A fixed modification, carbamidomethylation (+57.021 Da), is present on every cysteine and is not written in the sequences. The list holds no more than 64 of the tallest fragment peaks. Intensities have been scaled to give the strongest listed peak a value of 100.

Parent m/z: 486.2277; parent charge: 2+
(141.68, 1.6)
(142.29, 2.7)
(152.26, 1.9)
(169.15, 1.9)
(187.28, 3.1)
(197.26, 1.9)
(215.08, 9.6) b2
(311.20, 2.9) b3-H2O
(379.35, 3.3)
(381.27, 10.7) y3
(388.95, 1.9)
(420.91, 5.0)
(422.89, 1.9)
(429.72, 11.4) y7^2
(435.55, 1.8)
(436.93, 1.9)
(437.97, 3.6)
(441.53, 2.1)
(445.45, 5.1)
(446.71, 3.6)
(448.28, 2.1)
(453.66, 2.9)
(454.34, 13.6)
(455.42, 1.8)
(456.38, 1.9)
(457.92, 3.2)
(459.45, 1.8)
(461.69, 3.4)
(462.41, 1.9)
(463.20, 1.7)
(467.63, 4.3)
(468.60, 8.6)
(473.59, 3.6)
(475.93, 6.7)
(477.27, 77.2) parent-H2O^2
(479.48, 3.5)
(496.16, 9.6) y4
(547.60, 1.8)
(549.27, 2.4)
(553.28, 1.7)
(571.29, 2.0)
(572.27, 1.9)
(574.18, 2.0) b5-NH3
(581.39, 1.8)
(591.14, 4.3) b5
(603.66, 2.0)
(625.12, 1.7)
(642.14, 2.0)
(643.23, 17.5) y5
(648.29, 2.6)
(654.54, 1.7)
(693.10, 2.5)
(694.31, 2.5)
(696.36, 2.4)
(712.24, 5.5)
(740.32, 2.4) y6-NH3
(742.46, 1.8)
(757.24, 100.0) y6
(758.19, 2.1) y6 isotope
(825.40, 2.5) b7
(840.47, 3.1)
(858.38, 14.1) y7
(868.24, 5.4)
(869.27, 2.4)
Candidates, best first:
- LTNFDSM(+15.99)K 99%
Mods: oxidation on M7 | Elemental formula: C41H66N10O15S | Matched intensity: 64% | Source protein: Prophage P1 protein 2, mitogenic factor, cell surface lipoprotein (lp_0625, F9UL89) | Protein positions: 101-108 | Organism: Lactiplantibacillus plantarum

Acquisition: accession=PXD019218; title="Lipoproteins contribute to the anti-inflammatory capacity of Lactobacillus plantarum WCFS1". Organism: Lactiplantibacillus plantarum WCFS1. Conditions of this sample: strain: WCFS1; material: culture supernatant proteins; medium: chemically defined medium; extract: TCA precipitation, SDS-PAGE gel slices; genotype: lgt deletion mutant; fraction: gel slice 5. The digestion used trypsin. Instrument: LTQ Orbitrap, CID. Fragment tolerance: 0.5 m/z.